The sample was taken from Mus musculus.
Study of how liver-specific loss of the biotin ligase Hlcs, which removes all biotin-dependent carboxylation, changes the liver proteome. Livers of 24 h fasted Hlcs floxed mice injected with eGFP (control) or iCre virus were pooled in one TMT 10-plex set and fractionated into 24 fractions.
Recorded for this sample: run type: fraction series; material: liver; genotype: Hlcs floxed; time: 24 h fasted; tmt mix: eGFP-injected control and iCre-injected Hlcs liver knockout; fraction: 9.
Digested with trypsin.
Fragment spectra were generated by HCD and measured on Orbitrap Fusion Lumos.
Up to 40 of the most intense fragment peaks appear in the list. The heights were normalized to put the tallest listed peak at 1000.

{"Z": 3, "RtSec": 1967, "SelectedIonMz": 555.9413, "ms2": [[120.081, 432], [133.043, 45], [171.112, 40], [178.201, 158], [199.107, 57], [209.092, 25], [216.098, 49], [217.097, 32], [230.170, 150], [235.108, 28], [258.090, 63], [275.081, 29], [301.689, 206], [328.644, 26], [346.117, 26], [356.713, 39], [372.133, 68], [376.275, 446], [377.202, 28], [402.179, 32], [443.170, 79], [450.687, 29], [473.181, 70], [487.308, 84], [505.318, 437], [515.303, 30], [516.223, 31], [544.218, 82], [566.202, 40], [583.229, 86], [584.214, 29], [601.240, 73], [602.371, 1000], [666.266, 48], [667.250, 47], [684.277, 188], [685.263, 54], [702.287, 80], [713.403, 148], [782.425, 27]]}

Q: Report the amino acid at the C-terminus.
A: K, lysine.

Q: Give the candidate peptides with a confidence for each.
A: TPC(+57.02)NAGTFSQPEK(+229.16)
Certainty: 0.99

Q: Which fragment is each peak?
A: 376.275 y1 | 505.318 y2 | 602.371 y3 | 301.689 y3^2 | 199.107 b2 | 473.181 b4 | 544.218 b5 | 601.240 b6 | 702.287 b7 | 487.308 y2-18 | 713.403 y4-17 | 356.713 y4-18^2 | 583.229 b6-18 | 584.214 b6-17 | 684.277 b7-18 | 685.263 b7-17 | 171.112 a2 | 516.223 a5 | 216.098 SQ internal | 217.097 FS-18 internal | 235.108 FS internal | 258.090 PC(+57.02) internal | 275.081 C(+57.02)N internal | 346.117 C(+57.02)NA internal | 372.133 PC(+57.02)N internal | 443.170 PC(+57.02)NA internal | 120.081 imm(F) | 133.043 imm(C(cam)) | 230.170 intact tag

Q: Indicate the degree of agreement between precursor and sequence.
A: Referenced to the computed m/z of 555.9416, the error is -0.6 ppm.

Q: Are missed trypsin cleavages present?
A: None present.

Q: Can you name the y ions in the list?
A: y1, y2 and y3.

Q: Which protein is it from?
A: Mitotic checkpoint protein BUB3 (Bub3, Q9WVA3), residues 127 to 139.